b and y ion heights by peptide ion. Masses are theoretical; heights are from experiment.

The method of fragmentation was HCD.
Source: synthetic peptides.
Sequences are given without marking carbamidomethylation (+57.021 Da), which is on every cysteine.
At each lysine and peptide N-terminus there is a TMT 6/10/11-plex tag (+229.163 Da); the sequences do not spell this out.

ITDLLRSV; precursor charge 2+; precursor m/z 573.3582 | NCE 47
> 118.086  4% (y1)
> 205.118  7% (y2)
> 343.254  18% (b1)
> 361.219  5% (y3)
> 444.302  7% (b2)
> 471.303  3% (b6²⁺)
> 474.303  3% (y4)
> 514.819  2% (b7²⁺)
> 559.329  100% (b3)
> 587.388  29% (y5)
> 672.413  30% (b4)
> 702.414  2% (y6)
> 785.497  6% (b5)
> 803.462  6% (y7)

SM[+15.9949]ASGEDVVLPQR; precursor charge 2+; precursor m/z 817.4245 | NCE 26
> 175.119  18% (y1)
> 317.202  12% (b1)
> 400.230  52% (y3)
> 464.238  6% (b2)
> 513.314  14% (y4)
> 535.275  7% (b3)
> 612.383  9% (y5)
> 622.307  6% (b4)
> 711.451  100% (y6)
> 826.478  15% (y7)
> 923.398  55% (b7)
> 1012.542  8% (y9)
> 1022.466  10% (b8)
> 1099.574  13% (y10)
> 1121.535  16% (b9)
> 1170.611  13% (y11)
> 1234.619  26% (b10)

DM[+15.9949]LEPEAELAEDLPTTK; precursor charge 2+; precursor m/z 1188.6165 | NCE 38
> 345.197  35% (b1)
> 376.276  33% (y1)
> 477.323  23% (y2)
> 492.233  13% (b2)
> 578.371  6% (y3)
> 605.317  10% (b3)
> 675.424  100% (y4)
> 734.359  27% (b4)
> 788.508  42% (y5)
> 903.535  10% (y6)
> 960.455  4% (b6)
> 1031.492  2% (b7)
> 1032.578  7% (y7)
> 1103.615  7% (y8)
> 1160.534  5% (b8)
> 1216.699  4% (y9)
> 1273.618  2% (b9)
> 1345.741  3% (y10)
> 1416.778  2% (y11)
> 1588.725  2% (b12)
> 1642.874  6% (y13)

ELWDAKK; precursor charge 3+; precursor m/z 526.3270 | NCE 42
> 359.213  68% (b1)
> 367.270  3% (y2²⁺)
> 376.276  37% (y1)
> 402.789  100% (y3²⁺)
> 460.302  12% (y4²⁺)
> 472.297  36% (b2)
> 553.342  18% (y5²⁺)
> 601.353  5% (b6²⁺)
> 609.884  23% (y6²⁺)
> 658.376  11% (b3)
> 733.534  2% (y2)
> 773.403  50% (b4)
> 804.571  5% (y3)
> 844.440  6% (b5)
> 919.598  4% (y4)
> 1105.677  2% (y5)

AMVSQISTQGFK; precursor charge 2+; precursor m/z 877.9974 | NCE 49
> 301.207  100% (b1)
> 376.276  11% (y1)
> 432.248  64% (b2)
> 523.344  2% (y2)
> 531.316  23% (b3)
> 580.366  4% (y3)
> 618.348  15% (b4)
> 708.424  1% (y4)
> 746.407  7% (b5)

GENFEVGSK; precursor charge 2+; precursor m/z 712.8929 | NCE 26
> 287.192  15% (b1)
> 376.276  42% (y1)
> 416.234  51% (b2)
> 463.308  21% (y2)
> 520.329  92% (y3)
> 530.277  46% (b3)
> 619.398  100% (y4)
> 677.346  28% (b4)
> 748.440  44% (y5)
> 806.388  99% (b5)
> 895.509  27% (y6)
> 905.457  61% (b6)
> 962.478  17% (b7)
> 1009.552  69% (y7)
> 1138.594  12% (y8)

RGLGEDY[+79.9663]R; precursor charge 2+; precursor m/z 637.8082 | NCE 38
> 175.119  14% (y1)
> 371.724  2% (b5²⁺)
> 386.271  9% (b1)
> 418.149  100% (y2)
> 429.238  11% (b6²⁺)
> 443.293  1% (b2)
> 533.176  5% (y3)
> 550.752  3% (b7²⁺)
> 556.377  2% (b3)
> 613.398  2% (b4)
> 719.240  5% (y5)
> 742.441  6% (b5)
> 857.468  44% (b6)
> 889.345  10% (y7)
> 1100.498  3% (b7)

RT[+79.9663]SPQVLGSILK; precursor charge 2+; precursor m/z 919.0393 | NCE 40
> 376.276  100% (y1)
> 386.271  38% (b1)
> 489.360  51% (y2)
> 489.752  2% (b6²⁺)
> 602.444  14% (y3)
> 654.317  3% (b3)
> 689.476  13% (y4)
> 746.497  38% (y5)
> 859.581  22% (y6)
> 958.650  9% (y7)
> 1086.708  4% (y8)
> 1183.761  29% (y9)
> 1270.793  20% (y10)

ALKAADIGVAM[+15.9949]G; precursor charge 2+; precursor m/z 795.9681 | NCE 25
> 223.075  14% (y2)
> 294.112  20% (y3)
> 301.207  3% (b1)
> 393.180  2% (y4)
> 414.291  2% (b2)
> 450.202  8% (y5)
> 514.829  56% (b6²⁺)
> 563.286  8% (y6)
> 571.371  21% (b7²⁺)
> 599.882  26% (b8²⁺)
> 649.416  80% (b9²⁺)
> 678.313  2% (y7)
> 684.934  100% (b10²⁺)
> 758.452  65% (b11²⁺)
> 771.549  4% (b3)
> 820.387  1% (y9)
> 842.586  3% (b4)
> 913.624  5% (b5)
> 1028.651  13% (b6)
> 1141.734  9% (b7)
> 1177.645  1% (y10)
> 1198.756  4% (b8)
> 1290.729  1% (y11)
> 1297.824  13% (b9)
> 1368.861  6% (b10)

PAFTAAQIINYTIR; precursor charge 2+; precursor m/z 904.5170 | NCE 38
> 175.119  85% (y1)
> 288.203  15% (y2)
> 327.223  6% (b1)
> 389.251  15% (y3)
> 398.260  100% (b2)
> 545.328  65% (b3)
> 552.314  12% (y4)
> 646.376  44% (b4)
> 666.357  15% (y5)
> 717.413  41% (b5)
> 779.441  15% (y6)
> 788.450  44% (b6)
> 892.525  15% (y7)
> 916.509  82% (b7)
> 1020.584  12% (y8)
> 1029.593  38% (b8)
> 1091.621  21% (y9)
> 1142.677  15% (b9)
> 1162.658  24% (y10)
> 1256.720  12% (b10)
> 1263.706  24% (y11)
> 1410.774  15% (y12)
> 1481.811  9% (y13)

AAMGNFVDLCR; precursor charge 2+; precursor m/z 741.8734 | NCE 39
> 175.119  39% (y1)
> 301.207  39% (b1)
> 335.150  9% (y2)
> 372.244  40% (b2)
> 448.234  100% (y3)
> 503.285  22% (b3)
> 560.306  14% (b4)
> 563.261  7% (y4)
> 662.329  4% (y5)
> 674.349  45% (b5)
> 809.397  5% (y6)
> 821.418  26% (b6)
> 920.486  7% (b7)
> 923.440  2% (y7)
> 980.462  9% (y8)
> 1035.513  34% (b8)
> 1111.502  6% (y9)
> 1148.597  2% (b9)
> 1182.539  13% (y10)
> 1308.628  4% (b10)

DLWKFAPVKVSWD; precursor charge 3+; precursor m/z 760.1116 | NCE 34
> 320.124  4% (y2)
> 345.197  29% (b1)
> 458.281  16% (b2)
> 501.313  39% (b4²⁺)
> 530.305  4% (y7²⁺)
> 574.847  50% (b5²⁺)
> 610.366  100% (b6²⁺)
> 644.361  10% (b3)
> 658.892  4% (b7²⁺)
> 708.426  10% (b8²⁺)
> 817.987  8% (y10²⁺)
> 863.482  11% (y5)
> 887.055  5% (b9²⁺)
> 911.027  9% (y11²⁺)
> 962.551  4% (y6)
> 967.569  12% (y12²⁺)
> 980.105  2% (b11²⁺)
> 1001.618  3% (b4)
> 1059.604  44% (y7)
> 1130.641  11% (y8)
> 1148.687  3% (b5)
> 1219.724  7% (b6)
> 1277.709  8% (y9)
> 1415.845  2% (b8)